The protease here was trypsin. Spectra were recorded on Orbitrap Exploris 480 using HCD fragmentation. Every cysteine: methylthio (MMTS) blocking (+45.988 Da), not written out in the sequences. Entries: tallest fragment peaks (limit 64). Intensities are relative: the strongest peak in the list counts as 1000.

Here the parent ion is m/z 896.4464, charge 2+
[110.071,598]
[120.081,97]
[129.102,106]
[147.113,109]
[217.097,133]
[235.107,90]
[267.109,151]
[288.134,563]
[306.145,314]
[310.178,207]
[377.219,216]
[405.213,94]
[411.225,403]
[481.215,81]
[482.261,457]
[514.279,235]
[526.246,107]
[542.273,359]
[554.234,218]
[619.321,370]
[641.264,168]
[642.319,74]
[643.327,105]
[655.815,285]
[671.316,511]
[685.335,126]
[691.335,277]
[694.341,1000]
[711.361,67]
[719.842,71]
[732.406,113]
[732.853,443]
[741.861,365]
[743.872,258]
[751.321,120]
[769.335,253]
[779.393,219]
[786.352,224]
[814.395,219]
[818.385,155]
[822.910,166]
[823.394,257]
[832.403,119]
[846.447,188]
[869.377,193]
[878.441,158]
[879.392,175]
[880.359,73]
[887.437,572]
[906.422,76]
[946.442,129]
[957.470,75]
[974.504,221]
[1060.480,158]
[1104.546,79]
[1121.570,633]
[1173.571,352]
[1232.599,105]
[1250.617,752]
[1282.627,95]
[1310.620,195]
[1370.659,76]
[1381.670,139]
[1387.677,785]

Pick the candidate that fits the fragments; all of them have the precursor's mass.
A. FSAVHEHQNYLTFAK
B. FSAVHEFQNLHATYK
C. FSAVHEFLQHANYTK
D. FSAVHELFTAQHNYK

Candidate B. Count of matched b and y ions: 14 for A, 30 for B, 19 for C and 16 for D.

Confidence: almost certain
Fragment ions:
- 147.113: y1
- 310.178: y2
- 411.225: y3
- 482.261: y4
- 619.321: y5
- 732.406: y6
- 846.447: y7
- 974.504: y8
- 1121.570: y9
- 1250.617: y10
- 1387.677: y11
- 694.341: y11²⁺
- 743.872: y12²⁺
- 779.393: y13²⁺
- 822.910: y14²⁺
- 235.107: b2
- 306.145: b3
- 405.213: b4
- 542.273: b5
- 671.316: b6
- 818.385: b7
- 946.442: b8
- 1060.480: b9
- 1173.571: b10
- 1310.620: b11
- 655.815: b11²⁺
- 1381.670: b12
- 691.335: b12²⁺
- 741.861: b13²⁺
- 823.394: b14²⁺
- 129.102: y1-H2O
- 957.470: y8-NH3
- 1104.546: y9-NH3
- 1232.599: y10-H2O
- 1370.659: y11-NH3
- 685.335: y11-H2O²⁺
- 217.097: b2-H2O
- 288.134: b3-H2O
- 732.853: b13-H2O²⁺
- 814.395: b14-H2O²⁺
- 377.219: a4
- 514.279: a5
- 1282.627: a11
- 887.437: p-H2O²⁺
- 267.109: int(HE)
- 110.071: imm(H)
- 120.081: imm(F)